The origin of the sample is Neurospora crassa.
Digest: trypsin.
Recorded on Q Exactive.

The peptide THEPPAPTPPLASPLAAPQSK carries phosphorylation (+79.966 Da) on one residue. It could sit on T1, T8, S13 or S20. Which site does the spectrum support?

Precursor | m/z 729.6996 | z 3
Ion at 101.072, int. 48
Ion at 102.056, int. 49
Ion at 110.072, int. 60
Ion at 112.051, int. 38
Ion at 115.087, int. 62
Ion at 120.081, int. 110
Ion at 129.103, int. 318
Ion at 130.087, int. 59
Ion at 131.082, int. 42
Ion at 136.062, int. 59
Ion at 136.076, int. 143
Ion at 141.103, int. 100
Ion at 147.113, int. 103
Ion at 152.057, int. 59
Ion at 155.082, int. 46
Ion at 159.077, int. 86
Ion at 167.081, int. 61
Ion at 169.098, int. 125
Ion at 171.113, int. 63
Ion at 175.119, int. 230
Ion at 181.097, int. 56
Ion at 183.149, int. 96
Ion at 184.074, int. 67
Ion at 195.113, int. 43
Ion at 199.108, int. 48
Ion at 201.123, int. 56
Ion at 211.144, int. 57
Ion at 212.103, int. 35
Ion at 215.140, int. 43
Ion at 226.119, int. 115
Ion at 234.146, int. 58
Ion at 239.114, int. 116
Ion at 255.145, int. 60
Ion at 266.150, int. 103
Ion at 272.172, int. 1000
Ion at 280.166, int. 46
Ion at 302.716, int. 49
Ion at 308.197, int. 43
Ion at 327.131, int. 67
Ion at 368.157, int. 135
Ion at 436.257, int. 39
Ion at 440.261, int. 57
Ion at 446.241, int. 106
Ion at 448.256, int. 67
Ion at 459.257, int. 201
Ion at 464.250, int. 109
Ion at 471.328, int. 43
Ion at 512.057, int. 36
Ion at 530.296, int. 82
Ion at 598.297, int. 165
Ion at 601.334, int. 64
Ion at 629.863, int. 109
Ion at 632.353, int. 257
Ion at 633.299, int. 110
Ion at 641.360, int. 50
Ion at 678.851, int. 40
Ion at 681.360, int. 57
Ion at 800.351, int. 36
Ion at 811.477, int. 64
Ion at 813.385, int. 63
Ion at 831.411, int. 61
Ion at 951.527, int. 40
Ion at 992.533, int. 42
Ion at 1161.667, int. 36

The site is S13, that is, THEPPAPTPPLAS(ph)PLAAPQSK. S13 accounts for y(13) 2+ at 678.851 and b(8) at 831.411, which T8 cannot do. Judged by y(4) at 459.257, y(5) at 530.296 and y(8) at 811.477, the fit is to S13 and not to S20. Fits S13, not T1: b(2) at 239.114, b(3) at 368.157 and b(6) at 633.299.

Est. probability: 0.99
Annotation: 147.113 = y(1), 234.146 = y(2), 459.257 = y(4), 530.296 = y(5), 601.334 = y(6), 811.477 = y(8), 678.851 = y(13) 2+, 239.114 = b(2), 368.157 = b(3), 633.299 = b(6), 831.411 = b(8), 129.103 = y(1)-H2O, 130.087 = y(1)-NH3, 951.527 = y(10)-H3PO4, 1161.667 = y(12)-H3PO4, 629.863 = y(13)-H3PO4 2+, 813.385 = b(8)-H2O, 266.150 = internal-PPA, 308.197 = internal-PPL, 464.250 = internal-PPAPT, 101.072 = Imm-Q, 102.056 = Imm-E, 110.072 = Imm-H